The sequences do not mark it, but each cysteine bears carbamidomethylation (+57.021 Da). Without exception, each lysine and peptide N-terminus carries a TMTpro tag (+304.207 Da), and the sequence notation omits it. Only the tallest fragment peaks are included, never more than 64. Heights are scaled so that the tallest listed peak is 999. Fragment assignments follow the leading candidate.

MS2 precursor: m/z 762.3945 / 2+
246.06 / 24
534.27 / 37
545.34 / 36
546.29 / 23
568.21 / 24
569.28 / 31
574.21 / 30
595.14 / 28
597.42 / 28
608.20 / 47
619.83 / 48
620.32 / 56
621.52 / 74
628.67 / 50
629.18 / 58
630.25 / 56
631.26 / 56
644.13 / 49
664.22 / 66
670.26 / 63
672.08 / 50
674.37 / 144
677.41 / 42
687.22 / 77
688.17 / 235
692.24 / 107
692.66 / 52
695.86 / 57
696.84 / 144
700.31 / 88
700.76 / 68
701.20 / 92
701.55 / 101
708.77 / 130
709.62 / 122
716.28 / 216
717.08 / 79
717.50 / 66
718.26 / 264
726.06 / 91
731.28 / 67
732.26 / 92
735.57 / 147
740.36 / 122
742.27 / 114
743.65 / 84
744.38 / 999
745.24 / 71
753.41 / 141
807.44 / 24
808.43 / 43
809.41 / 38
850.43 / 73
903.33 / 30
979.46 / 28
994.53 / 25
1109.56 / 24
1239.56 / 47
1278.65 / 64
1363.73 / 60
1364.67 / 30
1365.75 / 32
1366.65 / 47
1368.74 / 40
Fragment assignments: {"246.06": "y2", "545.34": "y5", "620.32": "b3", "674.37": "y6", "735.57": "b4", "753.41": "precursor-H2O++", "850.43": "b5", "979.46": "b6", "1278.65": "b9"}
Suggested sequence: TTLDDEGLEAR (90%)
PTMs: only the fixed ones | Formula: C57[13C]7H107N15[15N]2O25 | Calculated mass: 1522.7800 Da | Error: -3.6 ppm | Explained intensity: 13% | From protein: Aminoglycoside phosphotransferase domain-containing protein (KY5_0106, A0A291Q0V7) | Organism: Streptomyces formicae | Measured neutral mass: 1522.774 Da | Residues the ladder does not order: T1-L3, G7-E9, A10-R11

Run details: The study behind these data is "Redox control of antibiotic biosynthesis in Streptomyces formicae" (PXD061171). The sample was taken from Streptomyces formicae. For digestion, trypsin was used. Spectra were acquired by CID fragmentation; the instrument was Orbitrap Eclipse. Fragment m/z values are accurate only to about 0.5.